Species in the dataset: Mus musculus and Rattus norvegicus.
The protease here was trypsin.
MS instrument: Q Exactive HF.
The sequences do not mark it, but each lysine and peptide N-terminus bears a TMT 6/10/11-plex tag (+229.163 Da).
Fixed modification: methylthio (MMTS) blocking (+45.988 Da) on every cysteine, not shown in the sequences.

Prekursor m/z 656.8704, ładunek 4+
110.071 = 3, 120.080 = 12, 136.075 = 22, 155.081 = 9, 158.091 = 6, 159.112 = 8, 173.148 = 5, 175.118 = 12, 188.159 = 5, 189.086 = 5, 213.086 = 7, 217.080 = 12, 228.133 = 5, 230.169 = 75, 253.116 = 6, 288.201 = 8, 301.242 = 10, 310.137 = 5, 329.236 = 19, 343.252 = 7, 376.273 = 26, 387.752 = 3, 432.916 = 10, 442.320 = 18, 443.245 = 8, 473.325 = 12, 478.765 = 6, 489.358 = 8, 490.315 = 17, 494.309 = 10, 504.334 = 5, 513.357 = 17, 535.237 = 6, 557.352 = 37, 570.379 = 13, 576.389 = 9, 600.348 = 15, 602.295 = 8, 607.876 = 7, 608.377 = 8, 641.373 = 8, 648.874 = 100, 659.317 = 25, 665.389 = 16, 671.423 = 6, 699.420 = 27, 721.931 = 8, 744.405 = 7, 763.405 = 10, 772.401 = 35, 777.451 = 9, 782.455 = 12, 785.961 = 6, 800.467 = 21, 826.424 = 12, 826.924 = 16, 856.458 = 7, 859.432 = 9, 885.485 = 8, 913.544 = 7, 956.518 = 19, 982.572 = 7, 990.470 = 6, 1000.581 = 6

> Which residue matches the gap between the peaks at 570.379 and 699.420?
The two peaks differ by 129.041; this matches glutamate (E), residue mass 129.043.

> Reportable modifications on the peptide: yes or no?
Modifications to report: none.

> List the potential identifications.
1) VLAGETLSVNDPPDVLDRQK	almost certain, 99%

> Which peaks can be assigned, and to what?
376.273 -> y1; 504.334 -> y2; 494.309 -> y6 2+; 600.348 -> y8 2+; 648.874 -> y9 2+; 432.916 -> y9 3+; 763.405 -> y11 2+; 856.458 -> y13 2+; 329.236 -> b1; 442.320 -> b2; 513.357 -> b3; 570.379 -> b4; 699.420 -> b5; 800.467 -> b6; 913.544 -> b7; 1000.581 -> b8; 782.455 -> b6-H2O; 982.572 -> b8-H2O; 301.242 -> a1; 671.423 -> a5; 310.137 -> int DPP; 230.169 -> cleaved tag